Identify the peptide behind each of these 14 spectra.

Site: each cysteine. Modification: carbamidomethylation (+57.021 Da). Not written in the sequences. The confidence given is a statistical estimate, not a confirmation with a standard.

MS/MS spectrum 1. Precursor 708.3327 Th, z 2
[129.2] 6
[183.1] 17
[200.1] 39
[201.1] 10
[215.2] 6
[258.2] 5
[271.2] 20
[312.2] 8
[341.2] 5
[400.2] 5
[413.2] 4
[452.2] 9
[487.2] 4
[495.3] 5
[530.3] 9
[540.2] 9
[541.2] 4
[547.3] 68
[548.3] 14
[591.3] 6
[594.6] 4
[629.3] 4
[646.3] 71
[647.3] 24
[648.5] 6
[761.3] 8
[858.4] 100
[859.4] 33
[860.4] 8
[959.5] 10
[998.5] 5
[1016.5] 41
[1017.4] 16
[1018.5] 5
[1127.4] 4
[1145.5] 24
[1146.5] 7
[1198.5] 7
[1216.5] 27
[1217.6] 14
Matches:
#1 AQAEGTPDVPSMGR (confident, 99%)
Chemical formula: C57H94N18O22S
Explained intensity: 87%
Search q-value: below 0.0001
Taxon: Trichodesmium erythraeum
Marked peaks: b2-17 at 183.1 | b2 at 200.1 | y2-17 at 215.2 | b3 at 271.2 | b4 at 400.2 | a6 or y5-17 at 530.3 | b6-18 at 540.2 | y5 at 547.3 | y5 M+1 at 548.3 | y6-17 at 629.3 | y6 at 646.3 | y6 M+1 at 647.3 | y7 at 761.3 | y8 at 858.4 | y8 M+1 at 859.4 | y9 at 959.5 | y10-18 at 998.5 | y10 at 1016.5 | y10 M+1 at 1017.4 | y11-18 at 1127.4 | y11 at 1145.5 | y11 M+1 at 1146.5 | y12-18 at 1198.5 | y12 at 1216.5 | y12 M+1 at 1217.6

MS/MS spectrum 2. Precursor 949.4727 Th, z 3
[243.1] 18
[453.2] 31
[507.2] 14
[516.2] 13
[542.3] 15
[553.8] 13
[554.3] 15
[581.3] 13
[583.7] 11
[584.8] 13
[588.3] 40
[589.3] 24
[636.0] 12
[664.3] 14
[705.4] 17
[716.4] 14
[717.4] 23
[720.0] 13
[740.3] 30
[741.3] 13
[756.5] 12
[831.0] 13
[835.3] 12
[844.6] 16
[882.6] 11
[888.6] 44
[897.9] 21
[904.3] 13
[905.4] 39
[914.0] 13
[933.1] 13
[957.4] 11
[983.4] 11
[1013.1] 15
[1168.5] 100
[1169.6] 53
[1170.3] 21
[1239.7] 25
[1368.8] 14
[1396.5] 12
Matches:
#1 NQPITQGQDPTEVAQAPNLQQPSQTR (fairly confident, 90%)
Chemical formula: C118H192N38O44
Explained intensity: 56%
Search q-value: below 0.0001
Taxon: Trichodesmium erythraeum
Marked peaks: b2 at 243.1 | b4 at 453.2 | b5 at 554.3 | y10^2 at 584.8 | y5 at 588.3 | b6-18 at 664.3 | y6 at 716.4 | y13^2 at 720.0 | b14^2 at 740.3 | b16-18^2 at 831.0 | y7 at 844.6 | b17^2 at 888.6 | y17^2 at 933.1 | y8 at 957.4 | y10 at 1168.5 | y10 M+1 at 1169.6 | y11 at 1239.7

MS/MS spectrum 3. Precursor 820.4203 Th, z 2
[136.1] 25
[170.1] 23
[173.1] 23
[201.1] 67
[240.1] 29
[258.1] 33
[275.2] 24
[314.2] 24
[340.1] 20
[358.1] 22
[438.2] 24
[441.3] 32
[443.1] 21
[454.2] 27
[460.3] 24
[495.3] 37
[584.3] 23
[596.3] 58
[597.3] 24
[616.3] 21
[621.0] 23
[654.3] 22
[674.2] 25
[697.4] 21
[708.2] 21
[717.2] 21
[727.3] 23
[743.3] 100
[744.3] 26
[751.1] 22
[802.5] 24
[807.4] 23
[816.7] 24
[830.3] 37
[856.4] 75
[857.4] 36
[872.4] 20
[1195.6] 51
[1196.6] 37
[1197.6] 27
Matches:
#1 AELENNIIFTGYQK (confident, 99%)
Chemical formula: C74H114N18O24
Explained intensity: 52%
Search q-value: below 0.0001
Taxon: Trichodesmium erythraeum
Marked peaks: Y immonium at 136.1 | a2 at 173.1 | b2 at 201.1 | y2-17 at 258.1 | y2 at 275.2 | b3 at 314.2 | y3 at 438.2 | b4 at 443.1 | y4 at 495.3 | y5 at 596.3 | y5 M+1 at 597.3 | b6-17 at 654.3 | y6 at 743.3 | y6 M+1 at 744.3 | y7 at 856.4 | y7 M+1 at 857.4 | y10 at 1197.6

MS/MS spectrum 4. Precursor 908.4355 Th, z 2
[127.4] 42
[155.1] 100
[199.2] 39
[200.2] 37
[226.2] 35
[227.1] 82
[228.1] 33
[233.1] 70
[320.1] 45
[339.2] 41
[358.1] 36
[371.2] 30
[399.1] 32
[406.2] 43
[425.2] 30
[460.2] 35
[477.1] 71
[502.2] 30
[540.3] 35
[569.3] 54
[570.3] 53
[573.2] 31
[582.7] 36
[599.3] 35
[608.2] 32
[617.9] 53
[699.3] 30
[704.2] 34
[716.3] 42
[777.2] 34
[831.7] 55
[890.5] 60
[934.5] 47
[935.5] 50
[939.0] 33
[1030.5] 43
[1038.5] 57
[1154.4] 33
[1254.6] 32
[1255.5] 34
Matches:
#1 GPFPYTDMPQIYASTK (fairly confident, 90%)
Chemical formula: C84H122N18O25S
Explained intensity: 20%
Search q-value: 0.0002
Taxon: Trichodesmium erythraeum
Marked peaks: b2 at 155.1 | a4 at 371.2 | b4 at 399.1 | y4 at 406.2 | y5 at 569.3 | y9 at 1038.5 | y11 at 1254.6

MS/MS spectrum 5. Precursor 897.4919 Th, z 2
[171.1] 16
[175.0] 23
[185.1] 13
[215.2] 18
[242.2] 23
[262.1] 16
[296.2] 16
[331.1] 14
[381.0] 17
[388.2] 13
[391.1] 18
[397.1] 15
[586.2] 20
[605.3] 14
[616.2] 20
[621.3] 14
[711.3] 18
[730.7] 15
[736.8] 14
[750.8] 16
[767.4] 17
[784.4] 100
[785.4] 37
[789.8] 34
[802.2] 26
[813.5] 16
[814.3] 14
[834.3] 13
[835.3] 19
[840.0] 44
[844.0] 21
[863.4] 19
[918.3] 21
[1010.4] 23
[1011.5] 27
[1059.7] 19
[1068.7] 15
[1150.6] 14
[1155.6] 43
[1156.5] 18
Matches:
#1 LTVEQNVIIPNVPDSR (fairly confident, 90%)
Chemical formula: C78H132N22O26
Explained intensity: 24%
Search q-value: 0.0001
Taxon: Trichodesmium erythraeum
Marked peaks: y1 at 175.0 | b2 at 215.2 | y2 at 262.1 | b3-18 at 296.2 | b7-17 at 767.4 | y7 or b7 at 784.4 | y9 or b9 at 1010.4

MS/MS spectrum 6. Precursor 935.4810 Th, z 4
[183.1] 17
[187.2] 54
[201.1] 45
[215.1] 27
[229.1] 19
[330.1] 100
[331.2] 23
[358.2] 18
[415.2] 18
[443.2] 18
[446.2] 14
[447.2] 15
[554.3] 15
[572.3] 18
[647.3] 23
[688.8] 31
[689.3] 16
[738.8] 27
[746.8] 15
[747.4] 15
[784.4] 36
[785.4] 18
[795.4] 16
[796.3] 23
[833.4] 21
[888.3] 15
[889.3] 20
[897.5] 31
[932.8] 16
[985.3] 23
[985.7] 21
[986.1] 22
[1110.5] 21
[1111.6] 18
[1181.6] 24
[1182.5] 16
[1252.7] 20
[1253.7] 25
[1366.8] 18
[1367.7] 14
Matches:
#1 TLDIEVDPTTQGYNAHQYDVIIAANVLHATTNIK (fairly confident, 90%)
Chemical formula: C165H260N44O55
Explained intensity: 51%
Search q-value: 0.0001
Taxon: Trichodesmium erythraeum
Marked peaks: a2 at 187.2 | b2 at 215.1 | b3 at 330.1 | a4 at 415.2 | b4 at 443.2 | b5-18 at 554.3 | b5 at 572.3 | y6 at 647.3 | y7 at 784.4 | y7 M+1 at 785.4 | y8 at 897.5 | y27^3 at 985.3 | y10 at 1110.5 | y10 M+1 at 1111.6 | y11 at 1181.6 | y11 M+1 at 1182.5 | y12 at 1252.7

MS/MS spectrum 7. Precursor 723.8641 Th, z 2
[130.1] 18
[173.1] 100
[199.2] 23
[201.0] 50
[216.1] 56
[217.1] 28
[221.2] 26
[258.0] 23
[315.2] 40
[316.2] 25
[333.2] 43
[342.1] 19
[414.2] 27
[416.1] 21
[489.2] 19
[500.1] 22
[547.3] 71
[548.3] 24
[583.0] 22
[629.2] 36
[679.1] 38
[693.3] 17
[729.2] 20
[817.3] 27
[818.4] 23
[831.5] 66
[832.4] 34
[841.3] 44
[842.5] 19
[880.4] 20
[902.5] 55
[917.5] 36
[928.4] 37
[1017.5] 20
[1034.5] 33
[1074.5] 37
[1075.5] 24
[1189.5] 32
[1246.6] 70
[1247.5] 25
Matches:
#1 SLGDGDAGNITISAR (confident, 99%)
Chemical formula: C58H99N19O24
Explained intensity: 54%
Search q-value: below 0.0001
Taxon: Trichodesmium erythraeum
Marked peaks: a2 at 173.1 | b2 at 201.0 | b3 at 258.0 | y3-18 at 315.2 | y3 at 333.2 | y8^2 at 416.1 | y5 at 547.3 | y5 M+1 at 548.3 | y8 at 831.5 | y8 M+1 at 832.4 | y9 at 902.5 | y10 at 1017.5 | y11 at 1074.5 | y11 M+1 at 1075.5 | y12 at 1189.5 | y13 at 1246.6 | y13 M+1 at 1247.5

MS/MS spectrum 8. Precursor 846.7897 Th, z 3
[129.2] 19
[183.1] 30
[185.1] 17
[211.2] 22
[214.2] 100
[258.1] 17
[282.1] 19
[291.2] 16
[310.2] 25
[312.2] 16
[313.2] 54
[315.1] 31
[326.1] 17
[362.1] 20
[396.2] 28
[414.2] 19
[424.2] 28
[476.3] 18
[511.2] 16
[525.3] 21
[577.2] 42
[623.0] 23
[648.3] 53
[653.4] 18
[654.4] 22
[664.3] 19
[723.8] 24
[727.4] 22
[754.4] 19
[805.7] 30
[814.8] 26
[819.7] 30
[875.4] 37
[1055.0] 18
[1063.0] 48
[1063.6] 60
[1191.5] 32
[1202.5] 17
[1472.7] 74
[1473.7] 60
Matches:
#1 VNVTPIVNTKPIASNDNLATNAGSK (confident, 99%)
Chemical formula: C108H184N32O38
Explained intensity: 55%
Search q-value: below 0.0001
Taxon: Trichodesmium erythraeum
Marked peaks: y1-18 at 129.2 | b2 at 214.2 | y3 at 291.2 | b3 at 313.2 | y4 at 362.1 | b4-18 at 396.2 | b4 at 414.2 | y5 at 476.3 | b5 at 511.2 | y6 at 577.2 | y13-18^2 at 623.0 | y7 at 648.3 | y9 at 875.4 | y21^2 at 1063.0 | y12 at 1191.5 | y15 at 1472.7 | y15 M+1 at 1473.7

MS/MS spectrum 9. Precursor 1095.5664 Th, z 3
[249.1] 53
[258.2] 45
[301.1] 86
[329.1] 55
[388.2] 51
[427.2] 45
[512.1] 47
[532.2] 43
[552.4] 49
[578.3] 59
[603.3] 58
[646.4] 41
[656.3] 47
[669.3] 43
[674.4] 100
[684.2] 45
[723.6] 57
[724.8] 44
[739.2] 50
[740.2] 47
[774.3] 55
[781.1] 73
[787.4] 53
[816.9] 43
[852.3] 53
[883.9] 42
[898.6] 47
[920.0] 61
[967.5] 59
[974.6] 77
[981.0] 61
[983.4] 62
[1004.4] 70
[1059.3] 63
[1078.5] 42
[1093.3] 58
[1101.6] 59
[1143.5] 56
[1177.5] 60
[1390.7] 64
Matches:
#1 YLGDQINQSISTQANLNNSHLSVIATNLQK (fairly confident, 90%)
Chemical formula: C140H230N42O49
Explained intensity: 22%
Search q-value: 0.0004
Taxon: Trichodesmium erythraeum
Marked peaks: a2 at 249.1 | y3 at 388.2 | y5 at 603.3 | y6 at 674.4 | y7 at 787.4 | y16^2 at 883.9 | y18^2 at 983.4 | y22^2 at 1177.5

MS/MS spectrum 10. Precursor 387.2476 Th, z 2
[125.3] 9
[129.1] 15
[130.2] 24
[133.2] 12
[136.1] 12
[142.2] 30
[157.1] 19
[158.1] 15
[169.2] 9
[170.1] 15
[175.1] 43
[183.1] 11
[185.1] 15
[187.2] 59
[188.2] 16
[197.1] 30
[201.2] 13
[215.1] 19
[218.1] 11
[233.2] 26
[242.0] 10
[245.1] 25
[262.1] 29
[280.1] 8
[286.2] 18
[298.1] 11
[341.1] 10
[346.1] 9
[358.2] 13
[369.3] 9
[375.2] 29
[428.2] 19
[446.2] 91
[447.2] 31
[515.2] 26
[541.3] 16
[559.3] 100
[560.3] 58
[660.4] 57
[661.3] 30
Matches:
#1 LTLAISR (confident, 99%)
Chemical formula: C34H64N10O10
Explained intensity: 59%
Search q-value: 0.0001
Taxon: Trichodesmium erythraeum
Marked peaks: y1-18 at 157.1 | y1 at 175.1 | a2 at 187.2 | b2-18 at 197.1 | b2 at 215.1 | y2 at 262.1 | y5^2 at 280.1 | y3-17 at 358.2 | y3 at 375.2 | y4-18 at 428.2 | y4 at 446.2 | y4 M+1 at 447.2 | y5-18 at 541.3 | y5 at 559.3 | y6 at 660.4 | y6 M+1 at 661.3

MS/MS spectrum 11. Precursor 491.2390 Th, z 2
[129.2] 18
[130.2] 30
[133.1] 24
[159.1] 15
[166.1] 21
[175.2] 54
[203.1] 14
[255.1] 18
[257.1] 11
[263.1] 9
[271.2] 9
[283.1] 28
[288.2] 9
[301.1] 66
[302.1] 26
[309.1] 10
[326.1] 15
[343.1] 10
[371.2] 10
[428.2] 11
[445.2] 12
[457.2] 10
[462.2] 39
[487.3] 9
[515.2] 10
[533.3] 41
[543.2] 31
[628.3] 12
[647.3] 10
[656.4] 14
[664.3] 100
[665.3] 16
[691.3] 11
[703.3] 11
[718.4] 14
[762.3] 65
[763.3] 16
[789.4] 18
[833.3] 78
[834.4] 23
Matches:
#1 LDKGEICF (fairly confident, 90%)
Chemical formula: C43H68N10O14S
Explained intensity: 9%
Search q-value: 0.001
Taxon: Trichodesmium erythraeum
Marked peaks: y1 at 166.1 | y2 at 326.1 | b5 at 543.2 | b6 at 656.4

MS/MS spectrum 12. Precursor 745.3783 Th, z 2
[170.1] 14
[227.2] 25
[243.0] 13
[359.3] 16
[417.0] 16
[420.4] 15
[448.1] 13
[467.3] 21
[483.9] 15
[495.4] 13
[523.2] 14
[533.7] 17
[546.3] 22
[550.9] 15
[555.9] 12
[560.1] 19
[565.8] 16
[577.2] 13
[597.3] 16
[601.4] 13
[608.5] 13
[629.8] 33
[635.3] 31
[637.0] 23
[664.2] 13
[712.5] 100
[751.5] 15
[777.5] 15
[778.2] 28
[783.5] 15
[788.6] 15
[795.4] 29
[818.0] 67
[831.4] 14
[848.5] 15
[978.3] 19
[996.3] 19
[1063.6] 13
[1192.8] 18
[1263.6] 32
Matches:
#1 IIAENTANASAEASK (fairly confident, 90%)
Chemical formula: C61H104N18O25
Explained intensity: 17%
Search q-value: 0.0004
Taxon: Trichodesmium erythraeum
Marked peaks: b2 at 227.2 | b5-18 or y11-18^2 at 523.2 | y8 at 777.5 | y9-17 at 831.4 | y9 at 848.5 | y11 at 1063.6 | y12 at 1192.8 | y13 at 1263.6

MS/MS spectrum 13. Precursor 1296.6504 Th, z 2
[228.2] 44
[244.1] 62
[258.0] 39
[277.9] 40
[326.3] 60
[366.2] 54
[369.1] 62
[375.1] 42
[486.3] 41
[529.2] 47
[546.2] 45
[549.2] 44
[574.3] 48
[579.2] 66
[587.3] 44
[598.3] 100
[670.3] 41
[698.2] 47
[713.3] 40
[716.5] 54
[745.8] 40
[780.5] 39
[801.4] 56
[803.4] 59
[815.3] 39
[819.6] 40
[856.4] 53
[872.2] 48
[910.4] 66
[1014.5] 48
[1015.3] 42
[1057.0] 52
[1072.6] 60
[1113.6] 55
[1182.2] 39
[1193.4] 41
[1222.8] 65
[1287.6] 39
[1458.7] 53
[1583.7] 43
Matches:
#1 IVLM(ox)ADGLLVEEATPDEFFQNPK (fairly confident, 90%)
Chemical formula: C117H182N26O38S
Explained intensity: 18%
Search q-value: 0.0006
Taxon: Trichodesmium erythraeum
Marked peaks: y2 at 244.1 | b3 at 326.3 | y4 at 486.3 | b7 at 716.5 | y6 at 780.5 | y10 at 1222.8 | precursor-18^2 at 1287.6

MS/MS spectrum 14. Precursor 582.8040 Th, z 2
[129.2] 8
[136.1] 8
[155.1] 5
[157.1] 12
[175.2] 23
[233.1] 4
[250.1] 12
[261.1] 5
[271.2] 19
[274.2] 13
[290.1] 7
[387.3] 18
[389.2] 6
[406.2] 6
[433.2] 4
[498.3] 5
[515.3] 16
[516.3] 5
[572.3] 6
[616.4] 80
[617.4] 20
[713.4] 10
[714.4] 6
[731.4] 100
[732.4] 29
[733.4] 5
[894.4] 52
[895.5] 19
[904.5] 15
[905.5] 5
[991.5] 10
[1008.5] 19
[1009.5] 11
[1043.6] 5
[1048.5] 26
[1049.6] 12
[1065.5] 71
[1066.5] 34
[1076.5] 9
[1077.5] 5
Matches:
#1 VGNYDTQLVR (confident, 99%)
Chemical formula: C50H81N15O17
Explained intensity: 86%
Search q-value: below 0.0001
Taxon: Trichodesmium erythraeum
Marked peaks: a2 at 129.2 | Y immonium at 136.1 | b2 at 157.1 | y1 at 175.2 | b3 at 271.2 | y2 at 274.2 | y3 at 387.3 | a4 at 406.2 | y4-17 at 498.3 | y4 at 515.3 | y4 M+1 at 516.3 | y5 at 616.4 | y5 M+1 at 617.4 | y6-18 at 713.4 | y6 at 731.4 | y6 M+1 at 732.4 | y7 at 894.4 | y7 M+1 at 895.5 | y8-17 at 991.5 | y8 at 1008.5 | y8 M+1 at 1009.5 | y9-17 at 1048.5 | y9-17 M+1 at 1049.6 | y9 at 1065.5 | y9 M+1 at 1066.5

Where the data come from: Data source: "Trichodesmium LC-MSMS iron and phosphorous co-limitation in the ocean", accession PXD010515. Material from Trichodesmium erythraeum IMS101 was analysed. Enzyme used for proteolysis: trypsin. Spectrometer: Orbitrap Fusion. Fragment masses are of low resolution, good to about 0.5 m/z.